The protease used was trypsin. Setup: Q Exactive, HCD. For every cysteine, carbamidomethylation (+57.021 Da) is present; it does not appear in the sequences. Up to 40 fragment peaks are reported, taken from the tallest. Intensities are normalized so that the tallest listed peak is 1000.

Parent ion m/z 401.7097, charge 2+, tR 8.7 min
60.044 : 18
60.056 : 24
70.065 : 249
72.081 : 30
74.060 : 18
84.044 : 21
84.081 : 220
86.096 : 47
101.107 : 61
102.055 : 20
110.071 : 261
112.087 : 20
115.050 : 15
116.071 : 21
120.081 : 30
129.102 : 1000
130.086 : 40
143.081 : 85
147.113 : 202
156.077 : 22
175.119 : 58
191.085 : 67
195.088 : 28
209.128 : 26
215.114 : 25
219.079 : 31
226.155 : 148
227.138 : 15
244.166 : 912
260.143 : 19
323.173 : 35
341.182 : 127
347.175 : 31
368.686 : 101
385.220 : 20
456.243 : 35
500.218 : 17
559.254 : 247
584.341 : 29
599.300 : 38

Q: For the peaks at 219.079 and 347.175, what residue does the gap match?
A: The distance between the peaks is 128.096, which fits the residue mass of lysine (K), 128.095.

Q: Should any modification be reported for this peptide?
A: No, none to report.

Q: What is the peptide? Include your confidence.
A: SMKPDPK
Conf.: fairly high, 90%

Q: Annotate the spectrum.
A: 60.044 (a1), 70.065 (imm P), 84.081 (imm K-NH3), 101.107 (imm K), 129.102 (y1-H2O), 130.086 (y1-NH3), 147.113 (y1), 191.085 (a2), 219.079 (b2), 226.155 (y2-H2O), 227.138 (y2-NH3), 244.166 (y2), 260.143 (internal MK), 341.182 (y3-H2O), 347.175 (b3), 456.243 (y4), 559.254 (b5), 584.341 (y5)

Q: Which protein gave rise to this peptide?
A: 2-Cys peroxiredoxin BAS1, chloroplastic (BAS1, Q96291, Arabidopsis thaliana), residues 251 to 257 (shared; other genes: 10).

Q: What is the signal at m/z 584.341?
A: Ion: y5. m/z: 584.341. Corresponds to the last 5 residues (KPDPK), charge 1+.